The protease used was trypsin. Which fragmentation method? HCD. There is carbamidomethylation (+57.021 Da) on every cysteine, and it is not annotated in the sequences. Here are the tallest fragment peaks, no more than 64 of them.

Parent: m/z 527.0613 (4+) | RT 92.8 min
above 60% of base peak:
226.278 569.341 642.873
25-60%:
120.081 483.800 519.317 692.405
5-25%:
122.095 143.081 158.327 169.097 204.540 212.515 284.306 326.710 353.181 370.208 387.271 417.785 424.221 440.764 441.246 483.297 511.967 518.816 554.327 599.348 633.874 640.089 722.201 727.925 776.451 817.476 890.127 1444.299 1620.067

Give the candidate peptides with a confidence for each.
AAQVALPAVFTAPIRPDIVR [99%]

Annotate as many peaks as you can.
120.08 Imm-F, 143.08 b2, 169.10 int(PA), 353.18 b4-NH3, 370.21 b4, 387.27 y3, 424.22 b5-NH3, 441.25 b5, 483.30 y8++, 483.80 y8++ isotope, 518.82 y9++, 554.33 b6, 569.34 y10++, 599.35 y5, 633.87 y11-H2O++, 642.87 y11++, 692.41 y12++, 727.93 y13++, 776.45 y14++